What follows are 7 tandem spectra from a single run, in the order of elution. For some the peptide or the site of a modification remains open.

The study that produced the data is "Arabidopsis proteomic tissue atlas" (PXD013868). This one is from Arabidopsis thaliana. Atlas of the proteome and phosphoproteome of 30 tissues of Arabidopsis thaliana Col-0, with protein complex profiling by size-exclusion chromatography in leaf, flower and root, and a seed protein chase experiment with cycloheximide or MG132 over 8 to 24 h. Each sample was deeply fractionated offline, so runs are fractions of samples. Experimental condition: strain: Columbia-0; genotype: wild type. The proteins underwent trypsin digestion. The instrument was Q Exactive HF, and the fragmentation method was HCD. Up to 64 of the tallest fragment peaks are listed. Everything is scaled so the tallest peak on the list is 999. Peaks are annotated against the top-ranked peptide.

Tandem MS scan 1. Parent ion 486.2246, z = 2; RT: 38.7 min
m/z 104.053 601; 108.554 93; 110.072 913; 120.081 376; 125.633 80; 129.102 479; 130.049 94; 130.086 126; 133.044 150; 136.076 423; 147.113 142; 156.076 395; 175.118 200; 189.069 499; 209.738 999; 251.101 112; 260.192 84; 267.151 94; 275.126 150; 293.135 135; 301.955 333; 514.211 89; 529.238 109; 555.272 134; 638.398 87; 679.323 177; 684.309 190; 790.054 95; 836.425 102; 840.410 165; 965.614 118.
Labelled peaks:
m/z 156.076: y1 +H
m/z 293.135: y2 +H
m/z 555.272: y4 +VY
m/z 684.309: y5 +E
m/z 840.410: y7 +GV
m/z 189.069: b2 +MG
m/z 679.323: b6
m/z 275.126: y2-H2O
m/z 529.238: EVYH internal
m/z 104.053: imm(M)
m/z 110.072: imm(H)
m/z 136.076: imm(Y)
Suggested sequence: MGVEVYHH (prob. 0.99)
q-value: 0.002
Peptide ends: one end was not made by the enzyme

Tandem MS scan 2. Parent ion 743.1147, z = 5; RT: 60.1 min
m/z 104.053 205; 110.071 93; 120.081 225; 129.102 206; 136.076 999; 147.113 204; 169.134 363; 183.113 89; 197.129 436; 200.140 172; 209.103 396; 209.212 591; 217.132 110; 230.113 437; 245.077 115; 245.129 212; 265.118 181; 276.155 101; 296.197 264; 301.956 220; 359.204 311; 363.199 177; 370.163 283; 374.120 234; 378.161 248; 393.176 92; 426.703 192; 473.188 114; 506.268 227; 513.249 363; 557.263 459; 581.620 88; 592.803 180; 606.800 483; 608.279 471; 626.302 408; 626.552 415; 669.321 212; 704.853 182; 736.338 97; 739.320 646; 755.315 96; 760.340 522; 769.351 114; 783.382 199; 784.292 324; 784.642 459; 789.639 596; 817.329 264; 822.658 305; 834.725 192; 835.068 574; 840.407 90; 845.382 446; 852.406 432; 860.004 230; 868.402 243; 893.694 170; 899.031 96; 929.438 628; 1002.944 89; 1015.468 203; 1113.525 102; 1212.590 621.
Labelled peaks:
m/z 363.199: y3 +TSR
m/z 789.639: y20^3
m/z 822.658: y21^3 +V
m/z 899.031: y23^3 +TQ
m/z 209.103: b2 +AH
m/z 608.279: b6
m/z 739.320: b7 +M
m/z 370.163: b7^2
m/z 852.406: b8 +L
m/z 426.703: b8^2
m/z 1015.468: b9 +Y
m/z 393.176: YTQ internal
m/z 104.053: imm(M)
m/z 110.071: imm(H)
m/z 136.076: imm(Y)
Suggested sequence: AHTSPNMLYTQVGDGNSDHSC[Carbamidomethyl]WERPEDM[Oxidation]DTSR picked at isotope +2 (prob. 0.75); AHTSPNMLYTQVGDGNSDHSC[Carbamidomethyl]W[Oxidation]ERPEDMDTSR picked at isotope +2 (prob. 0.10); anything else (prob. 0.15)
Positional isomers that this scan does not fully resolve.

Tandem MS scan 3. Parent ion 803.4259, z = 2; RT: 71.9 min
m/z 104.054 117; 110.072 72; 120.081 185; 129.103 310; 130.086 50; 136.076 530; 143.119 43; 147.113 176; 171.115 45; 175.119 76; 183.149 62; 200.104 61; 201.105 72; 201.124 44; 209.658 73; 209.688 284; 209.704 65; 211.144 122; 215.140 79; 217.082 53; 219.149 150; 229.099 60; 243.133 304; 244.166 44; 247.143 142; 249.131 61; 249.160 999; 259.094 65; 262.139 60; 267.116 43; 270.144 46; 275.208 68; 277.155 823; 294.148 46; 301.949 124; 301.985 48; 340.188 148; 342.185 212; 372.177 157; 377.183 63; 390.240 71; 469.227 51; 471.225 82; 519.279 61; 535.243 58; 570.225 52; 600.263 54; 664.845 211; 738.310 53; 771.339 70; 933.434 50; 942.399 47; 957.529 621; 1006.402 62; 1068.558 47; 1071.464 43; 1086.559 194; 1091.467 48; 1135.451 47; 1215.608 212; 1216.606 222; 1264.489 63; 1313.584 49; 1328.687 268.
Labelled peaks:
m/z 147.113: y1 +K
m/z 275.208: y2 +K
m/z 957.529: y8
m/z 1086.559: y9 +E
m/z 1215.608: y10 +E
m/z 1328.687: y11 +I
m/z 664.845: y11^2
m/z 277.155: b2 +YI
m/z 390.240: b3 +I
m/z 519.279: b4 +E
m/z 129.103: y1-H2O
m/z 130.086: y1-NH3
m/z 1068.558: y9-H2O
m/z 249.160: a2
m/z 183.149: PL-CO internal
m/z 211.144: PL internal
m/z 215.140: IE-CO internal
m/z 243.133: IE internal
m/z 259.094: EE internal
m/z 340.188: EPL internal
m/z 372.177: IEE internal
m/z 469.227: IEEP internal
m/z 136.076: imm(Y)
m/z 1216.606: y10 iso1
Suggested sequence: YIIEEPLEDVEKK picked at isotope +1 (prob. 0.99)
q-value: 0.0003

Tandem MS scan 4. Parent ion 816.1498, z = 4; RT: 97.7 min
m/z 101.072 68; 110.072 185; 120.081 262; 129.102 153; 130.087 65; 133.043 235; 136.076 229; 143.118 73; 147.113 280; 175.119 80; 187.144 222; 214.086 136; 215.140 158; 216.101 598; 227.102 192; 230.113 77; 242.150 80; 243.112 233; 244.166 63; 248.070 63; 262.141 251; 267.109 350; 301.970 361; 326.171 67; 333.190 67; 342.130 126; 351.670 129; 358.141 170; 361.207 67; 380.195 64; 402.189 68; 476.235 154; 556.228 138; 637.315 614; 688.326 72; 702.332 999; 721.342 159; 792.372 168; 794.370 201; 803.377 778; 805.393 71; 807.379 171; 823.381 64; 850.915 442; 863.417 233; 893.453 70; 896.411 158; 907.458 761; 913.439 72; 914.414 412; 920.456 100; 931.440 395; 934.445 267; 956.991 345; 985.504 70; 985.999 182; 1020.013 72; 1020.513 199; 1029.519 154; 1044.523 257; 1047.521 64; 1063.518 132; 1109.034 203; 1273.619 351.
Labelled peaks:
m/z 147.113: y1 +K
m/z 262.141: y2 +D
m/z 361.207: y3 +V
m/z 476.235: y4 +D
m/z 702.332: y6 +PE
m/z 351.670: y6^2
m/z 803.377: y7 +T
m/z 402.189: y7^2
m/z 931.440: y8 +Q
m/z 1044.523: y9 +L
m/z 267.109: b2 +HE
m/z 380.195: b3 +L
m/z 688.326: b11^2
m/z 794.370: b13^2 +PD
m/z 850.915: b14^2 +L
m/z 907.458: b15^2 +I
m/z 956.991: b16^2 +V
m/z 985.504: b17^2 +G
m/z 1109.034: b19^2 +SC[Carbamidomethyl]
m/z 129.102: y1-H2O
m/z 130.087: y1-NH3
m/z 914.414: y8-NH3
m/z 1020.013: b18-H2O^2
m/z 1020.513: b18-NH3^2
m/z 227.102: PE internal
m/z 230.113: QT internal
m/z 242.150: LQ internal
m/z 248.070: SC[Carbamidomethyl] internal
m/z 326.171: PDL internal
m/z 342.130: PED internal
m/z 556.228: PEDVD internal
m/z 101.072: imm(Q)
m/z 110.072: imm(H)
m/z 120.081: imm(F)
m/z 133.043: imm(C(cam))
m/z 136.076: imm(Y)
m/z 985.999: b17^2 iso1
Suggested sequence: HELGMNYNFIRPDLIVGSC[Carbamidomethyl]LQTPEDVDK picked at isotope +1 (prob. 0.99)
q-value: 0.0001

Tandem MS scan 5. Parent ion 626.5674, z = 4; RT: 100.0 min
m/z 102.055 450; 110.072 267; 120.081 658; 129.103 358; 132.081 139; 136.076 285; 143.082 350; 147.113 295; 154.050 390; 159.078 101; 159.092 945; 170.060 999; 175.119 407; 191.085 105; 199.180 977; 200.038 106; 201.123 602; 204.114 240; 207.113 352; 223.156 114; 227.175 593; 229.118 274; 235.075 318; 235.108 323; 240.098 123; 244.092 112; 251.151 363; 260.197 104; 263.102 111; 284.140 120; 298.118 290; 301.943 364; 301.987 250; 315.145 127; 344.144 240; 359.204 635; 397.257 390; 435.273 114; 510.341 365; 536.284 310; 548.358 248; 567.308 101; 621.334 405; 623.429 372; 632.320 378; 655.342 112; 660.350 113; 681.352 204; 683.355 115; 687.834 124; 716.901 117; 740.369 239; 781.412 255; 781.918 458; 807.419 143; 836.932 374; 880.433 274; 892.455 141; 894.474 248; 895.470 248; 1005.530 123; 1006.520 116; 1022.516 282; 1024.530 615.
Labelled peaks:
m/z 175.119: y1 +R
m/z 359.204: y3 +PS
m/z 632.320: y11^2
m/z 251.151: b2 +HI
m/z 536.284: b5 +VDA
m/z 683.355: b6 +F
m/z 740.369: b7 +G
m/z 687.834: y12-H2O^2
m/z 880.433: b9-H2O
m/z 1006.520: b19-NH3^2
m/z 223.156: a2
m/z 102.055: imm(E)
m/z 110.072: imm(H)
m/z 120.081: imm(F)
m/z 159.092: imm(W)
Suggested sequence: HIVDAFGASLVEPWLANHADPSR picked at isotope +1 (prob. 0.80); anything else (prob. 0.20)

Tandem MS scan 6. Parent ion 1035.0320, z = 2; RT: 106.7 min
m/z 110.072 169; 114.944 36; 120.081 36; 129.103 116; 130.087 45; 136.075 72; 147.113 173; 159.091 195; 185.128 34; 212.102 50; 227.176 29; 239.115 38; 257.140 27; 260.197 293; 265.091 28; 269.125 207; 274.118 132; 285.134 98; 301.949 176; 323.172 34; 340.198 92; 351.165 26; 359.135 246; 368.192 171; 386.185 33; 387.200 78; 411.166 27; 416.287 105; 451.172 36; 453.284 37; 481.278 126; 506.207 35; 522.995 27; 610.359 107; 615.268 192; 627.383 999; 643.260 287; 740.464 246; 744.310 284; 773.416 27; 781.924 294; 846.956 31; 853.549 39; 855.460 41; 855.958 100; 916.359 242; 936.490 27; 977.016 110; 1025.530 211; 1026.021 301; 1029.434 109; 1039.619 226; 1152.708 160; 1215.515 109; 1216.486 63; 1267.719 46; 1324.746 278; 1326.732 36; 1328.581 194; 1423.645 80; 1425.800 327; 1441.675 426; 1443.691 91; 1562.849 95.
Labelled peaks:
m/z 147.113: y1 +K
m/z 260.197: y2 +L
m/z 416.287: y4 +GV
m/z 627.383: y6 +PN
m/z 740.464: y7 +L
m/z 853.549: y8 +I
m/z 1039.619: y10 +GE
m/z 1152.708: y11 +I
m/z 1267.719: y12 +D
m/z 1324.746: y13 +G
m/z 1425.800: y14 +T
m/z 1562.849: y15 +H
m/z 781.924: y15^2
m/z 855.460: y16^2 +F
m/z 977.016: y18^2 +GW
m/z 359.135: b3 +DGW
m/z 506.207: b4 +F
m/z 643.260: b5 +H
m/z 744.310: b6 +T
m/z 916.359: b8 +GD
m/z 1029.434: b9 +I
m/z 1215.515: b11 +GE
m/z 1328.581: b12 +I
m/z 1441.675: b13 +L
m/z 129.103: y1-H2O
m/z 130.087: y1-NH3
m/z 610.359: y6-NH3
m/z 773.416: y15-NH3^2
m/z 846.956: y16-NH3^2
m/z 1423.645: b13-H2O
m/z 615.268: a5
m/z 1025.530: parent-H2O^2
m/z 1026.021: parent-NH3^2
m/z 212.102: PN internal
m/z 227.176: IL internal
m/z 239.115: HT internal
m/z 257.140: FH-CO internal
m/z 269.125: PNG internal
m/z 285.134: FH internal
m/z 368.192: PNGV internal
m/z 386.185: FHT internal
m/z 481.278: PNGVL internal
m/z 110.072: imm(H)
m/z 120.081: imm(F)
m/z 159.091: imm(W)
m/z 855.958: y16^2 iso1
Suggested sequence: DGWFHTGDIGEILPNGVLK picked at isotope +1 (prob. 0.99)
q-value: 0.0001

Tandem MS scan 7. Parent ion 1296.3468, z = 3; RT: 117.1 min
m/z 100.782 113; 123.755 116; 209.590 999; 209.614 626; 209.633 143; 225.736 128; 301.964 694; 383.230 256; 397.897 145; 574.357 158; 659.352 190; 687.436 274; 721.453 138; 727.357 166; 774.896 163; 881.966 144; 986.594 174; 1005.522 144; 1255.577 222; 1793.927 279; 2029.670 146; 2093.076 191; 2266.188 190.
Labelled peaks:
m/z 574.357: y6
m/z 687.436: y7 +I
m/z 986.594: y10 +ALD
m/z 2093.076: y20
m/z 727.357: b7
m/z 1793.927: b16
Suggested sequence: AEIQGN[Deamidated]LEERDPTILLPNQSDDISHLALDIGGSLIK picked at isotope +1 (prob. 0.25); AEIQGNLEERDPTILLPNQSDDISHLALDIGGSLIK picked at isotope +2 (prob. 0.20); AEIQ[Deamidated]GNLEERDPTILLPNQSDDISHLALDIGGSLIK picked at isotope +1 (prob. 0.10); anything else (prob. 0.45)
Either deamidation, or the instrument picked a heavier isotope.